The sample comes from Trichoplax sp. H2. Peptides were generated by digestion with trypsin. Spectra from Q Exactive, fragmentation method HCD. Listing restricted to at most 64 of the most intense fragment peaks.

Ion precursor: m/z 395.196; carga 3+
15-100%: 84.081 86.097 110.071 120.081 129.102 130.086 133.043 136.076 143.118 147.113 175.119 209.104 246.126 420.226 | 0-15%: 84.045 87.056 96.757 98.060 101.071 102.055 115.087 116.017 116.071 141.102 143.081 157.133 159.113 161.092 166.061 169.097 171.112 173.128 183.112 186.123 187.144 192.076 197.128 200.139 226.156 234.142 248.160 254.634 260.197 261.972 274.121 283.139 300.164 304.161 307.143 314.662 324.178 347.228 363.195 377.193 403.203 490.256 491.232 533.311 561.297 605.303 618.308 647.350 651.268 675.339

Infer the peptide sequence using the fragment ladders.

In neutral form, the 3+ precursor at m/z 395.196 has a mass of 1182.566 Da.

The y series is read from the C-terminus and starts from water plus a proton (19.018):
y1 147.113: +128.095 = K
y2 260.197: +113.084 = L/I
y3 420.226: +160.029 = C(+57.02)
y4 533.311: +113.085 = L/I
Last y ion to whole peptide (MH+): 650.26 = a gap (residues unknown)

b-ion series, N-terminus onward, starting at 1.007 (a proton):
b2 209.104: +208.097 = a gap consistent with A + H
b4 377.193: +168.089 = a gap consistent with A + P
b5 491.232: +114.039 = N
b6 651.268: +160.036 = C(+57.02)

Result: <gap 208.097><gap 168.089>NC[Carbamidomethyl]LC[Carbamidomethyl]LK, incomplete where a mass is shown. Read L as L or I.

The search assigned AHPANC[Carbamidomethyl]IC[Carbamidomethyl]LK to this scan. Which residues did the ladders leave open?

208.097: AH, 208.096 by calculation
168.089: PA, 168.090 by calculation
Peptide mass: 1182.564 Da (calculated).

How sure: 99%
Peaks accounted for:
147.113,y1
260.197,y2
420.226,y3
533.311,y4
209.104,b2
377.193,b4
491.232,b5
246.126,b5++
651.268,b6
129.102,y1-H2O
130.086,y1-NH3
403.203,y3-NH3
141.102,int(PA-CO)
169.097,int(PA)
274.121,int(C[Carbamidomethyl]I)
283.139,int(PAN)
84.081,imm. K-NH3
86.097,imm. L/I
87.056,imm. N
110.071,imm. H
133.043,imm. C(cam)